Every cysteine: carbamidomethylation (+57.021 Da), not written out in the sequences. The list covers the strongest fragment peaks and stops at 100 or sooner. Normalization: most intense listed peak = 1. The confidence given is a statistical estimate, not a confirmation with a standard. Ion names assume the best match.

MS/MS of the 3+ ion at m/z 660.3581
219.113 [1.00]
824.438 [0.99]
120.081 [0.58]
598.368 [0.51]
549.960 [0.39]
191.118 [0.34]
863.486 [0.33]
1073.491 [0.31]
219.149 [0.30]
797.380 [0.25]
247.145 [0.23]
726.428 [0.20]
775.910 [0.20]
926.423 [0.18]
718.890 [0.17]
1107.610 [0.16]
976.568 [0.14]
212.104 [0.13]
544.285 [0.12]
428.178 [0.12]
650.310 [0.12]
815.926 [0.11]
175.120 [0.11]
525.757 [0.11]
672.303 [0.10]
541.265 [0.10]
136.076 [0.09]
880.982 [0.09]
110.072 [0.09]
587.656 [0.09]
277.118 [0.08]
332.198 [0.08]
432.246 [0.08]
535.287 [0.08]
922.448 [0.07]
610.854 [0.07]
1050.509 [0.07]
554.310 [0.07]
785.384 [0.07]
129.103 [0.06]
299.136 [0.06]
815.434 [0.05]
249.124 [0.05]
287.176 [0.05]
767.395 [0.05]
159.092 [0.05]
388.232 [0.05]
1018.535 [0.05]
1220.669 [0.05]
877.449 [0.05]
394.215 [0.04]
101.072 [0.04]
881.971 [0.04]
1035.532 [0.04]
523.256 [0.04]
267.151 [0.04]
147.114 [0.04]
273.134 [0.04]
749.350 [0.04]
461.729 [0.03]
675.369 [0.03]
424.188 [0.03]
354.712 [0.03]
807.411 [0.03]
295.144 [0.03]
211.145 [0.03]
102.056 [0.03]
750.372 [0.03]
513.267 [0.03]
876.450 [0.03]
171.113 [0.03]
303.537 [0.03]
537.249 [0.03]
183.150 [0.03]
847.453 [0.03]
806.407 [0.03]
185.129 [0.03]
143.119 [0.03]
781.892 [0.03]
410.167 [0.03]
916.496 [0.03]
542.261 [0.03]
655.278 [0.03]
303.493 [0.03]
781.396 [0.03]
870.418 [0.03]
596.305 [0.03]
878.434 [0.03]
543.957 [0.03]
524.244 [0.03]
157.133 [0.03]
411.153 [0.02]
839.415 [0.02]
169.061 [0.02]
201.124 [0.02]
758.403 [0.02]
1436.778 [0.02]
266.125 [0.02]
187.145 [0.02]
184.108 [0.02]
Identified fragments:
imm(Q)	101.07
imm(E)	102.06
imm(H)	110.07
imm(F)	120.08
int. LG-CO	143.12
int. AL-CO	157.13
int. LG	171.11
y1	175.12
int. LP-CO	183.15
int. PN-CO	184.11
int. AL	185.13
a2	191.12
int. LP	211.15
int. PN	212.10
b2	219.11
int. HQ	266.13
int. PNS	299.14
b3	332.20
y4	388.23
int. PNSE	428.18
y8²⁺	432.25
int. PNSEI	541.27
y15³⁺	549.96
y10²⁺	554.31
y16³⁺	587.66
y6	598.37
y11²⁺	610.85
int. PNSEIM	672.30
y12²⁺	675.37
y13²⁺	718.89
y7	726.43
y14-NH3²⁺	767.40
y14²⁺	775.91
y15-H2O²⁺	815.43
b15-H2O²⁺	815.93
y15²⁺	824.44
y8	863.49
y16²⁺	880.98
y17²⁺	916.50
y9	976.57
y10	1107.61
y13	1436.78
Candidate peptides:
1. FALPNSEIMIHQPLGGVR: 0.99
PTMs: none
Theoretical neutral mass: 1978.0459 Da
Precursor mass error: +3.3 ppm
Share of listed intensity explained: 66%
Backbone bonds with an ion: 14 of 17
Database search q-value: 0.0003
Stretches of unproven order: P13-L14, G15-V17

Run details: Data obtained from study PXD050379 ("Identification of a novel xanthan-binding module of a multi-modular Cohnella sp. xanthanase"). This sample is of Cohnella sp. origin. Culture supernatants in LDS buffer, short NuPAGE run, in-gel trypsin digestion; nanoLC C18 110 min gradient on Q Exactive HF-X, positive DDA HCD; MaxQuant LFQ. For digestion, trypsin was used. Fragmentation was carried out by HCD.